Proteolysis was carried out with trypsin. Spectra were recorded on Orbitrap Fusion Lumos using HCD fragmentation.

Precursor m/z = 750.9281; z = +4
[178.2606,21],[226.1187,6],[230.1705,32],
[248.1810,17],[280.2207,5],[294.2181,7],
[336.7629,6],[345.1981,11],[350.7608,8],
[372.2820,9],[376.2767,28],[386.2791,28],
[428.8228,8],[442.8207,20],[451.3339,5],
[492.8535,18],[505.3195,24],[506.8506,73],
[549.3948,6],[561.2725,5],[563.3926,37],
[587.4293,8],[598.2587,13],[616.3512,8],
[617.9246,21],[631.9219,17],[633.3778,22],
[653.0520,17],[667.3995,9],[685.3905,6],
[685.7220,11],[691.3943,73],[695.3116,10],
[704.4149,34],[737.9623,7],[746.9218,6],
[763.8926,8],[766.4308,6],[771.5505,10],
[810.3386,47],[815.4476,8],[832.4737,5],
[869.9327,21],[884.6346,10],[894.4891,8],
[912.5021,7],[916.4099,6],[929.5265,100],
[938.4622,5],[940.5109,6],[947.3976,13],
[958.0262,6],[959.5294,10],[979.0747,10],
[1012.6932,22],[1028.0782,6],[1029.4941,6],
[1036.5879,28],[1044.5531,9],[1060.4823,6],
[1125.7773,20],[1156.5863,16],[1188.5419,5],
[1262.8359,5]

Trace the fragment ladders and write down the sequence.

The neutral mass of the precursor (m/z 750.9281, 4+) is 2999.683 Da.

The y ladder begins at 19.018 (water plus a proton) and is read from the C-terminus:
y1 376.2767: +357.2589 = K(+229.16)
y2 505.3195: +129.0428 = E
y3 633.3778: +128.0583 = Q
y4 704.4149: +71.0371 = A
y5 832.4737: +128.0588 = Q
y6 929.5265: +97.0528 = P
y7 1044.5531: +115.0266 = D
From the last y ion to the whole peptide (MH+): 1956.14 = an unread stretch

Reading the b ions from the N-terminus, with a proton (1.007) as the start:
b1 587.4293: +586.4220 = K(+229.16) with the terminal +229.16
b3 771.5505: +184.1212 = a gap, perhaps A + L/I
b4 884.6346: +113.0841 = L/I
b5 1012.6932: +128.0586 = Q
b6 1125.7773: +113.0841 = L/I
b7 1262.8359: +137.0586 = H

b 1262.8359 plus y 1044.5531 differs from the neutral mass plus two protons by 694.31 = an unread stretch

These steps get as far as [TMT6plex]-K[TMT6plex][184.1212 Da]LQLH[694.31 Da]DPQAQEK[TMT6plex], leaving the gaps open. Read L as L or I.

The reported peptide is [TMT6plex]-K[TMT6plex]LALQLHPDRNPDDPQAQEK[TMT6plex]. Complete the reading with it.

184.1212 Da is LA, whose residues add up to 184.121.
694.31 Da is PDRNPD, whose residues add up to 694.303.
The whole peptide comes to 2999.676 Da, against 2999.683 measured.

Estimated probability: 99%
Fragment annotation: y1 (376.2767), y2 (505.3195), y3 (633.3778), y4 (704.4149), y5 (832.4737), y6 (929.5265), y7 (1044.5531), y11(2+) (763.8926), y13(2+) (869.9327), y14(2+) (938.4622), b1 (587.4293), b1(2+) (294.2181), b2(2+) (350.7608), b3 (771.5505), b3(2+) (386.2791), b4 (884.6346), b4(2+) (442.8207), b5 (1012.6932), b5(2+) (506.8506), b6 (1125.7773), b6(2+) (563.3926), b7 (1262.8359), b7(2+) (631.9219), b9(2+) (737.9623), b13(2+) (979.0747), b13(3+) (653.0520), b14(2+) (1036.5879), b14(3+) (691.3943), b16(3+) (766.4308), y3-NH3 (616.3512), y5-NH3 (815.4476), y6-NH3 (912.5021), b14-NH3(2+) (1028.0782), internal PQ (226.1187), internal PDRNPD (695.3116), whole tag (230.1705)